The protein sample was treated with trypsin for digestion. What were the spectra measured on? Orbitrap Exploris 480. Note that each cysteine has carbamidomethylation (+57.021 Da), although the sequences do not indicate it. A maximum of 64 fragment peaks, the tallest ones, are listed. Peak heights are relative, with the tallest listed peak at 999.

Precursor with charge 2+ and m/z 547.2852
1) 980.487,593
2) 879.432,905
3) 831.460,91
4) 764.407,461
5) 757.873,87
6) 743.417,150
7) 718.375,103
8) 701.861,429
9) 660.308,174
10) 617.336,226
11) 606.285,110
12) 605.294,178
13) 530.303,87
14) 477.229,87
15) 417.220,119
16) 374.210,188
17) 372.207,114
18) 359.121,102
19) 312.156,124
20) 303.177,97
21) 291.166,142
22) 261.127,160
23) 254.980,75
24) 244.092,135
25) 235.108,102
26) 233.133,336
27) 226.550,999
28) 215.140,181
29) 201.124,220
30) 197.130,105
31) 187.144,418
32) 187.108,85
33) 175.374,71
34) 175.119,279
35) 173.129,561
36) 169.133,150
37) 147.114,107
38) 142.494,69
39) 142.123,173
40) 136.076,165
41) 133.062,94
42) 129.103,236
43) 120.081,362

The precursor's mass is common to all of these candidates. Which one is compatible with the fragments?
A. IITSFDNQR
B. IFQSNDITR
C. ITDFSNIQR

Final answer: C, ITDFSNIQR. Ion types: b and y; matched: 4 for A, 2 for B and 9 for C.

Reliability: 0.99
Peaks accounted for: 120.081 imm. F | 175.119 y1 | 187.144 a2 | 197.130 b2-H2O | 215.140 b2 | 235.108 int FS | 303.177 y2 | 312.156 b3-H2O | 477.229 b4 | 530.303 y4 | 617.336 y5 | 660.308 b6-H2O | 764.407 y6 | 879.432 y7 | 980.487 y8